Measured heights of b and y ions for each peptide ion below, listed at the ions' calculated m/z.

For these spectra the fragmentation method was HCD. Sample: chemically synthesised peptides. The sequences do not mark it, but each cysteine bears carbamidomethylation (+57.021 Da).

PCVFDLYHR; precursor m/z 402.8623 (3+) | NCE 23
156.593 : 77 "y_2(2+)",
175.119 : 139 "y_1",
238.124 : 176 "y_3(2+)",
258.091 : 200 "b_2",
294.666 : 435 "y_4(2+)",
312.178 : 558 "y_2",
352.180 : 33 "y_5(2+)",
357.159 : 169 "b_3",
425.714 : 122 "y_6(2+)",
475.241 : 999 "y_3",
475.248 : 999 "y_7(2+)",
504.228 : 108 "b_4",
516.734 : 16 "b_8(2+)",
555.263 : 441 "y_8(2+)",
588.325 : 140 "y_4",
619.254 : 624 "b_5",
703.352 : 145 "y_5",
732.339 : 126 "b_6",
850.421 : 220 "y_6"

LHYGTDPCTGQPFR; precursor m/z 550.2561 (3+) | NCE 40
175.119 : 384 "y_1",
210.124 : 48 "y_3(2+)",
251.150 : 999 "b_2",
322.187 : 110 "y_2",
414.214 : 309 "b_3",
419.240 : 702 "y_3",
471.235 : 24 "b_4",
547.299 : 125 "y_4",
572.283 : 34 "b_5",
604.320 : 635 "y_5",
687.310 : 579 "b_6",
705.368 : 622 "y_6",
784.362 : 25 "b_7",
865.398 : 191 "y_7",
962.451 : 34 "y_8"

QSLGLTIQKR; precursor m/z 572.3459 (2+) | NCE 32
175.119 : 330 "y_1",
216.098 : 264 "b_2",
303.214 : 112 "y_2",
323.206 : 82 "y_5(2+)",
329.182 : 119 "b_3",
379.748 : 82 "y_6(2+)",
386.203 : 44 "b_4",
408.259 : 276 "y_7(2+)",
431.272 : 261 "y_3",
464.801 : 277 "y_8(2+)",
485.290 : 9 "b_9(2+)",
508.317 : 181 "y_9(2+)",
544.357 : 362 "y_4",
645.404 : 981 "y_5",
758.488 : 250 "y_6",
815.510 : 999 "y_7",
928.594 : 518 "y_8",
1015.626 : 165 "y_9"

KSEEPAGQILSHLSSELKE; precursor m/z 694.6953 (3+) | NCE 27
148.060 : 128 "y_1",
216.134 : 77 "b_2",
276.155 : 385 "y_2",
286.140 : 9 "b_5(2+)",
345.177 : 56 "b_3",
389.239 : 284 "y_3",
414.198 : 78 "b_8(2+)",
470.740 : 93 "b_9(2+)",
471.748 : 153 "y_8(2+)",
474.219 : 174 "b_4",
515.264 : 131 "y_9(2+)",
518.282 : 21 "y_4",
527.282 : 48 "b_10(2+)",
570.798 : 42 "b_11(2+)",
571.806 : 88 "y_10(2+)",
605.314 : 55 "y_5",
628.348 : 44 "y_11(2+)",
639.328 : 230 "b_12(2+)",
642.309 : 47 "b_6",
692.346 : 260 "y_6",
695.870 : 309 "b_13(2+)",
699.331 : 39 "b_7",
720.888 : 37 "y_13(2+)",
739.386 : 107 "b_14(2+)",
756.407 : 27 "y_14(2+)",
782.902 : 58 "b_15(2+)",
804.933 : 551 "y_15(2+)",
805.430 : 497 "y_7",
827.389 : 203 "b_8",
847.423 : 841 "b_16(2+)",
869.455 : 84 "y_16(2+)",
903.965 : 999 "b_17(2+)",
933.976 : 115 "y_17(2+)",
940.473 : 163 "b_9",
942.489 : 118 "y_8",
968.013 : 88 "b_18(2+)",
977.492 : 476 "y_18(2+)",
1029.521 : 205 "y_9",
1053.557 : 59 "b_10",
1140.589 : 67 "b_11",
1142.605 : 101 "y_10",
1255.689 : 23 "y_11"

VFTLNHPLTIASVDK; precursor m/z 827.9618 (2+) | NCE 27
147.113 : 174 "y_1",
247.144 : 206 "b_2",
262.140 : 462 "y_2",
348.192 : 281 "b_3",
361.208 : 148 "y_3",
448.240 : 196 "y_4",
519.277 : 220 "y_5",
540.806 : 86 "y_10(2+)",
597.828 : 83 "y_11(2+)",
632.361 : 93 "y_6",
654.370 : 111 "y_12(2+)",
704.893 : 284 "y_13(2+)",
712.378 : 467 "b_6",
733.409 : 115 "y_7",
778.428 : 130 "y_14(2+)",
943.546 : 999 "y_9",
1080.605 : 286 "y_10",
1136.646 : 108 "b_10",
1194.648 : 263 "y_11",
1207.683 : 113 "b_11",
1294.715 : 65 "b_12",
1307.732 : 52 "y_12",
1393.784 : 87 "b_13",
1408.779 : 97 "y_13",
1508.811 : 98 "b_14"

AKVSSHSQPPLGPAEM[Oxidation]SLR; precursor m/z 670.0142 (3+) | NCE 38
175.119 : 313 "y_1",
200.139 : 451 "b_2",
288.203 : 110 "y_2",
299.208 : 105 "b_3",
305.669 : 35 "b_6(2+)",
349.185 : 33 "b_7(2+)",
375.235 : 165 "y_3",
386.240 : 27 "b_4",
410.205 : 549 "y_7(2+)",
413.214 : 236 "b_8(2+)",
438.716 : 153 "y_8(2+)",
461.741 : 564 "b_9(2+)",
510.267 : 127 "b_10(2+)",
522.270 : 276 "y_4",
543.784 : 171 "y_10(2+)",
592.311 : 690 "y_11(2+)",
610.331 : 256 "b_6",
651.313 : 321 "y_5",
679.365 : 125 "b_14(2+)",
697.363 : 187 "b_7",
722.350 : 500 "y_6",
819.403 : 653 "y_7",
825.421 : 769 "b_8",
876.424 : 999 "y_8",
922.474 : 108 "b_9",
989.508 : 298 "y_9",
1086.561 : 401 "y_10",
1132.611 : 31 "b_11",
1183.614 : 310 "y_11",
1189.632 : 46 "b_12"

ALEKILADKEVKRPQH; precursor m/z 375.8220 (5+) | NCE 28
156.077 : 999 "y_1",
185.128 : 184 "b_2",
255.489 : 29 "y_6(3+)",
298.503 : 19 "y_7(3+)",
314.171 : 28 "b_3",
333.196 : 92 "y_5(2+)",
341.202 : 183 "y_8(3+)",
379.544 : 144 "y_9(3+)",
381.188 : 127 "y_3",
382.730 : 252 "y_6(2+)",
403.223 : 533 "y_10(3+)",
440.918 : 381 "y_11(3+)",
442.266 : 43 "b_4",
447.251 : 279 "y_7(2+)",
478.612 : 114 "y_12(3+)",
511.299 : 378 "y_8(2+)",
521.311 : 242 "y_13(3+)",
555.350 : 121 "b_5",
564.325 : 88 "y_14(3+)",
568.812 : 361 "y_9(2+)",
604.331 : 670 "y_10(2+)",
660.873 : 470 "y_11(2+)",
665.384 : 171 "y_5",
717.415 : 252 "y_12(2+)",
764.453 : 142 "y_6",
893.495 : 110 "y_7"

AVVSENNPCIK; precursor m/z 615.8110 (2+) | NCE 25
147.113 : 155 "y_1",
171.113 : 643 "b_2",
260.197 : 29 "y_2",
270.181 : 227 "b_3",
357.213 : 56 "b_4",
420.228 : 23 "y_3",
437.708 : 27 "y_7(2+)",
481.224 : 87 "y_8(2+)",
486.256 : 24 "b_5",
517.280 : 316 "y_4",
530.758 : 533 "y_9(2+)",
580.292 : 27 "y_10(2+)",
600.299 : 15 "b_6",
631.323 : 113 "y_5",
714.342 : 50 "b_7",
745.366 : 248 "y_6",
811.394 : 2 "b_8",
874.409 : 235 "y_7",
961.441 : 999 "y_8",
971.425 : 18 "b_9",
1060.509 : 514 "y_9",
1084.509 : 29 "b_10"

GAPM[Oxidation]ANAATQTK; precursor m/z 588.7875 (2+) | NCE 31
129.066 : 9 "b_2",
147.113 : 27 "y_1",
226.119 : 8 "b_3",
248.160 : 13 "y_2",
373.154 : 12 "b_4",
476.232 : 11 "y_9(2+)",
477.267 : 12 "y_4",
524.758 : 999 "y_10(2+)",
548.304 : 25 "y_5",
560.277 : 13 "y_11(2+)",
619.341 : 24 "y_6",
804.421 : 104 "y_8",
951.456 : 32 "y_9",
1048.509 : 20 "y_10"

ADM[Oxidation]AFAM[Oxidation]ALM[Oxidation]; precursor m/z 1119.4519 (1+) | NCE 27
166.053 : 150 "y_1",
279.137 : 347 "y_2",
334.107 : 276 "b_3",
350.174 : 275 "y_3",
405.144 : 390 "b_4",
497.210 : 866 "y_4",
552.212 : 576 "b_5",
568.247 : 688 "y_5",
623.249 : 762 "b_6",
715.315 : 242 "y_6",
770.285 : 884 "b_7",
786.352 : 115 "y_7",
841.322 : 999 "b_8",
933.388 : 51 "y_8",
954.406 : 493 "b_9"

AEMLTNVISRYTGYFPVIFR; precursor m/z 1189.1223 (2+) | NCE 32
175.119 : 999 "y_1",
201.087 : 210 "b_2",
322.187 : 208 "y_2",
332.127 : 336 "b_3",
435.271 : 187 "y_3",
445.212 : 169 "b_4",
546.259 : 51 "b_5",
631.393 : 487 "y_5",
660.302 : 74 "b_6",
709.883 : 62 "y_11(2+)",
759.371 : 288 "b_7",
778.461 : 237 "y_6",
872.455 : 64 "b_8",
873.930 : 72 "b_15(2+)",
916.496 : 53 "y_15(2+)",
941.524 : 54 "y_7",
998.546 : 288 "y_8",
1089.082 : 811 "y_18(2+)",
1099.594 : 167 "y_9",
1115.588 : 191 "b_10",
1262.657 : 329 "y_10",
1746.852 : 133 "b_15"

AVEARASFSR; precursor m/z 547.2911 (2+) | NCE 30
171.113 : 210 "b_2",
175.119 : 212 "y_1",
262.151 : 19 "y_2",
300.155 : 43 "b_3",
362.198 : 23 "y_6(2+)",
397.717 : 999 "y_7(2+)",
409.219 : 16 "y_3",
462.238 : 19 "y_8(2+)",
496.251 : 61 "y_4",
527.294 : 66 "b_5",
567.289 : 150 "y_5",
685.363 : 21 "b_7",
832.431 : 70 "b_8",
919.463 : 165 "b_9"

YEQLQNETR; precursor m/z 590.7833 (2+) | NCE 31
175.119 : 89 "y_1",
276.167 : 279 "y_2",
293.113 : 452 "b_2",
324.159 : 35 "y_5(2+)",
380.701 : 25 "y_6(2+)",
405.209 : 122 "y_3",
421.172 : 365 "b_3",
444.730 : 35 "y_7(2+)",
509.252 : 10 "y_8(2+)",
519.252 : 481 "y_4",
534.256 : 57 "b_4",
647.311 : 774 "y_5",
662.314 : 11 "b_5",
760.395 : 841 "y_6",
888.453 : 999 "y_7",
905.400 : 8 "b_7",
1017.496 : 198 "y_8"